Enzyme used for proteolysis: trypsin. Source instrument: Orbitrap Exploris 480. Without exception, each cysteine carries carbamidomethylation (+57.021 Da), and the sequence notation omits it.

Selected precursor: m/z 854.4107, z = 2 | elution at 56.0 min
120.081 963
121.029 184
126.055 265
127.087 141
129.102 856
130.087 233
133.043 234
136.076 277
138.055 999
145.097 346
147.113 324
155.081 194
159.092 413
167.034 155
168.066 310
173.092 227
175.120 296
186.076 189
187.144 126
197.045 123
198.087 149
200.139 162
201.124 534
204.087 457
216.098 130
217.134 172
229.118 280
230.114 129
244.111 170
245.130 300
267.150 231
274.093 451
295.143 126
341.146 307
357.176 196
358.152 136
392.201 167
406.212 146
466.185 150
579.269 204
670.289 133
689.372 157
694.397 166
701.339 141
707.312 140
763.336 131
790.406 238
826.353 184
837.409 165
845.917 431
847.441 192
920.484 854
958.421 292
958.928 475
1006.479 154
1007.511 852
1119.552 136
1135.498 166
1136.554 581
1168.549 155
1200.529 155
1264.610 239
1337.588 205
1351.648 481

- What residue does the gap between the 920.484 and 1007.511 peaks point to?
  The interval measures 87.027 and matches serine (S), residue mass 87.032.

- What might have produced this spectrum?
  DLQSQESPEATAYLR, 99%

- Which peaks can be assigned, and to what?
  920.484 y8 | 1007.511 y9 | 1136.554 y10 | 201.124 a2 | 1351.648 y12 | 175.120 y1 | 229.118 b2 | 136.076 imm. Y | 1264.610 y11 | 357.176 b3 | 694.397 y6 | 1119.552 y10-NH3

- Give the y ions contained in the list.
  y1, y6, y8, y9, y10, y11 and y12.